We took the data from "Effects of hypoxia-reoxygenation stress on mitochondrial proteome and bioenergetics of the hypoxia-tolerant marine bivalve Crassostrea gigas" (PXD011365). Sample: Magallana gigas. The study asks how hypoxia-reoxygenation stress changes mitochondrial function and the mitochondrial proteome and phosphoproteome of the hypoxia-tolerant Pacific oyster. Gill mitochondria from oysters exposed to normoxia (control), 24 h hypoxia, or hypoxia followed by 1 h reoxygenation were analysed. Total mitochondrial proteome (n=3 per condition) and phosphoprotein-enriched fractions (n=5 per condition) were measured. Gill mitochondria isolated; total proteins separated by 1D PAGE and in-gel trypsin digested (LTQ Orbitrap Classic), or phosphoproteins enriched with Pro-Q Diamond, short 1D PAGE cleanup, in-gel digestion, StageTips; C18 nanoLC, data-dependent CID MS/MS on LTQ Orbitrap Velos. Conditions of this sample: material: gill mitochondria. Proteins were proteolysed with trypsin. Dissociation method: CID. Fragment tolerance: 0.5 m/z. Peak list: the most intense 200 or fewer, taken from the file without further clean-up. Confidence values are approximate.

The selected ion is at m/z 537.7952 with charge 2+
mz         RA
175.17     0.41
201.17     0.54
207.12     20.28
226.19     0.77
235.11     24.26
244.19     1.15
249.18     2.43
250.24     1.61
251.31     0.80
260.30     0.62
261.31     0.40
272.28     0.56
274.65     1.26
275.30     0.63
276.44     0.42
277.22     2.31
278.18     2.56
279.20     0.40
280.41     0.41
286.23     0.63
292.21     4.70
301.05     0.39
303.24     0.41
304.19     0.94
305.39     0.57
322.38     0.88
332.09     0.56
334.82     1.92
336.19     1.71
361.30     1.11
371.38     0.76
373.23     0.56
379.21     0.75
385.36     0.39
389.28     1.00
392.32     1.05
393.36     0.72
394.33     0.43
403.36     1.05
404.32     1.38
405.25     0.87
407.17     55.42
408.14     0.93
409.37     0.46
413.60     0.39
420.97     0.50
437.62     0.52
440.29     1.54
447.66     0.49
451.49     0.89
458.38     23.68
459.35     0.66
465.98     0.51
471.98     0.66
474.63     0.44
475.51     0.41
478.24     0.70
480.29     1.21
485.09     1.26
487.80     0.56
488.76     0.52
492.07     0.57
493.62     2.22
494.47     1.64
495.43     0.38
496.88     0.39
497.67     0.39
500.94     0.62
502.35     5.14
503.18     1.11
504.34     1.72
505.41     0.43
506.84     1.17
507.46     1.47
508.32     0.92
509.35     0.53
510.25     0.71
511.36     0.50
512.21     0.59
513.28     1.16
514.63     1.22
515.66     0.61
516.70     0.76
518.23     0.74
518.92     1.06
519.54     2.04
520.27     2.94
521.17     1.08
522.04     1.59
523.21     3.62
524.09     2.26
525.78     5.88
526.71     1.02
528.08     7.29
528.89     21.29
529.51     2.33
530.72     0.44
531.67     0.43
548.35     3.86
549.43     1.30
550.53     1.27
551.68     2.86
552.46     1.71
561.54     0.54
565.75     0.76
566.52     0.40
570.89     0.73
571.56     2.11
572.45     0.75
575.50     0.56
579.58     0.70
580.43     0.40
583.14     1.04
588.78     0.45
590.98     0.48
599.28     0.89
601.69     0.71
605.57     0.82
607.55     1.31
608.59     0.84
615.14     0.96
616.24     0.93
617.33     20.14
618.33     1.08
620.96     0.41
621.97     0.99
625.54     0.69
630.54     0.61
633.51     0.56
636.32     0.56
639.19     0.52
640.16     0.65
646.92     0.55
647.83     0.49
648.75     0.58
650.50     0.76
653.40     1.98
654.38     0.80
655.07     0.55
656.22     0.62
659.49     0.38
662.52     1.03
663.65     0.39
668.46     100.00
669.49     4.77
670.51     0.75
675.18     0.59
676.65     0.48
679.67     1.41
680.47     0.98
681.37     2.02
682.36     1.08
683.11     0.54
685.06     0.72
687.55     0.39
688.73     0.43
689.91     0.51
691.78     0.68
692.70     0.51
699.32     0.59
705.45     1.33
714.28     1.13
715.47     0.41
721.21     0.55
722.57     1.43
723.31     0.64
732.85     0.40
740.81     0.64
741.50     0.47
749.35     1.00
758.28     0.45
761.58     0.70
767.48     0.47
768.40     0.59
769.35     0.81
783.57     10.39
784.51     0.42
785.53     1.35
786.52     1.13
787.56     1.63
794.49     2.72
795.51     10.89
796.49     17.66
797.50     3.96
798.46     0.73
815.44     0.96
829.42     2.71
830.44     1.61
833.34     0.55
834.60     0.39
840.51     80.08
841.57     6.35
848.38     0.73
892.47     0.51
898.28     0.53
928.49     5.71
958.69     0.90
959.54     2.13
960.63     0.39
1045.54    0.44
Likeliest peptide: AYGDPIPTIK (99%)
Modifications: none; Bond coverage: 6 of 9; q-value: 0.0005; Observed mass: 1073.576 Da
Peaks accounted for:
m/z 668.46: y6
m/z 840.51: y8
m/z 407.17: b4
m/z 235.11: b2
m/z 458.38: y4
m/z 528.89: precursor-18^2+
m/z 207.12: a2
m/z 617.33: b6
m/z 783.57: y7
m/z 841.57: y8 isotope
m/z 928.49: b9
m/z 502.35: y9^2+
m/z 669.49: y6 isotope
m/z 292.21: b3
m/z 277.22: y5-18^2+
m/z 618.33: b6 isotope
m/z 408.14: b4 isotope
m/z 459.35: y4 isotope
m/z 784.51: y7 isotope